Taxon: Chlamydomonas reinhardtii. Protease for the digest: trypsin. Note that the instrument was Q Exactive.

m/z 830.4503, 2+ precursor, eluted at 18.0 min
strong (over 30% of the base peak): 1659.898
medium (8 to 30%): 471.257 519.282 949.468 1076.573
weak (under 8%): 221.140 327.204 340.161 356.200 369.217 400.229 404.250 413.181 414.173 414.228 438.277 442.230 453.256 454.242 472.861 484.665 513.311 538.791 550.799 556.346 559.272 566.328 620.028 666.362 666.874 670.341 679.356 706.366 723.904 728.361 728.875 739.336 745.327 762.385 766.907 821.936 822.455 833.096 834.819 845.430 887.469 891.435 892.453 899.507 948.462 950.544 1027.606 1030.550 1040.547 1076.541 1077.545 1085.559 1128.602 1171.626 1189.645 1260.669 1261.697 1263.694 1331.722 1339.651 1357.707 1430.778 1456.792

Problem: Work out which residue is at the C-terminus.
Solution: Lysine (K)

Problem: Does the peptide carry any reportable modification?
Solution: None.

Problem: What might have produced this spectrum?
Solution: {"GSALAAIKGEKDDTVGK": 0.99}

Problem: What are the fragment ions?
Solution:
404.25 y4
519.28 y5
762.39 y7
891.44 y8
948.46 y9
1076.57 y10
538.79 y10^2
1189.65 y11
1260.67 y12
1331.72 y13
666.36 y13^2
471.26 b6
1357.71 b14
679.36 b14^2
1456.79 b15
728.88 b15^2
1171.63 y11-H2O
566.33 b7-H2O
670.34 b14-H2O^2
821.94 parent-NH3^2
1659.90 parent
327.20 ALAA internal

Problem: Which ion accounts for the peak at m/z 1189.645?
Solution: The peak at m/z 1189.645 is the ion y11, which here means the last 11 residues (IKGEKDDTVGK), charge 1+.